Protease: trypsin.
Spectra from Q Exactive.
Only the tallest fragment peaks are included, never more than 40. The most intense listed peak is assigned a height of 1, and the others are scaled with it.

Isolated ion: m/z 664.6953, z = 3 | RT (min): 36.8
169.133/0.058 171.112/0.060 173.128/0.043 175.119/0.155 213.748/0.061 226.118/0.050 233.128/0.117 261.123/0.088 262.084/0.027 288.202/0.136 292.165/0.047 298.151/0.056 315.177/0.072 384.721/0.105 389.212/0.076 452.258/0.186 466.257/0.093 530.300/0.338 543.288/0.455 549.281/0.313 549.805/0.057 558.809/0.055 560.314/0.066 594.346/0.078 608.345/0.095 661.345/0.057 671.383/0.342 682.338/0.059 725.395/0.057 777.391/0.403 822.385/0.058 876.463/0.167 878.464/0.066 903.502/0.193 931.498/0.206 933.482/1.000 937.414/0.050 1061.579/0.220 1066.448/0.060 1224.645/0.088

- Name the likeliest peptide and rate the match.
  TGRLDKPYKGVIDC[+57.0215]TLR
Posterior probability: 0.99
Other possibilities: nothing close

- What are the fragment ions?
  - 933.482: y8
- 543.288: b5
- 777.391: y6
- 671.383: b6
- 530.300: b9 2+
- 549.281: y4
- 1061.579: y9
- 931.498: b8
- 903.502: a8
- 876.463: y7
- 175.119: y1
- 288.202: y2
- 233.128: int(PY-CO)
- 384.721: b7 2+
- 608.345: b11 2+
- 466.257: b8 2+
- 1224.645: y10
- 261.123: int(PY)
- 315.177: b3
- 661.345: y11 2+
- 725.395: y12 2+
- 549.805: b10-H2O 2+
- 298.151: b3-NH3
- 558.809: b10 2+
- 292.165: int(YK)
- 262.084: int(C[+57.0215]T)

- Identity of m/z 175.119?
  m/z 175.119: y1, the last residue (R), charge 1+.